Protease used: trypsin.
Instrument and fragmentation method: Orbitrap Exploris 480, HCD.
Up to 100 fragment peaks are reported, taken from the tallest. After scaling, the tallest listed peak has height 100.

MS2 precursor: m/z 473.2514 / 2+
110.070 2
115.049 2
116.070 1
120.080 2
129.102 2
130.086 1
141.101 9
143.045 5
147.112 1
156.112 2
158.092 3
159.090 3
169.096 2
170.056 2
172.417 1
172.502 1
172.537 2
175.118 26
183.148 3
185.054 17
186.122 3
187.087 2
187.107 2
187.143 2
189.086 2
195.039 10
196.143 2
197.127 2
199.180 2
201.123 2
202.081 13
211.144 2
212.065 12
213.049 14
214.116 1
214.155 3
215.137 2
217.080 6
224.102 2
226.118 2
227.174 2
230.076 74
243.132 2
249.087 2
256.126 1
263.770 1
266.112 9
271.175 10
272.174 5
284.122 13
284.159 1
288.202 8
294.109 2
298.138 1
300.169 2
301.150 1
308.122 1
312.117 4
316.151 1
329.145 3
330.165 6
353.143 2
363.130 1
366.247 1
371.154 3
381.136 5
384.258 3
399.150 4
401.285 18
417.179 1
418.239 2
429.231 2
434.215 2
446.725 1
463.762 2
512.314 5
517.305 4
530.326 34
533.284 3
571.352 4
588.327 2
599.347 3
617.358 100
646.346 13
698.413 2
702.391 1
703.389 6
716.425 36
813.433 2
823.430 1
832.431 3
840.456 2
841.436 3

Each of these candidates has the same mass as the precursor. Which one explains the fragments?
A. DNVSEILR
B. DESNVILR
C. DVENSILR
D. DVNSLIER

A, i.e. DNVSEILR. b and y ions matched to peaks: 8 for A, 3 for B, 3 for C and 4 for D.

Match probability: 99%
Peak annotations: 175.12: y1; 288.20: y2; 401.29: y3; 530.33: y4; 617.36: y5; 716.43: y6; 230.08: b2; 329.15: b3; 158.09: y1-NH3; 271.18: y2-NH3; 384.26: y3-NH3; 512.31: y4-H2O; 599.35: y5-H2O; 698.41: y6-H2O; 212.07: b2-H2O; 213.05: b2-NH3; 312.12: b3-NH3; 399.15: b4-NH3; 202.08: a2; 301.15: a3; 169.10: int VS-H2O; 186.12: int NV-CO; 187.11: int VS; 189.09: int SE-CO; 199.18: int IL-CO; 214.12: int NV; 215.14: int EI-CO; 217.08: int SE; 227.17: int IL; 243.13: int EI; 298.14: int VSE-H2O; 316.15: int VSE; 330.17: int SEI; 429.23: int VSEI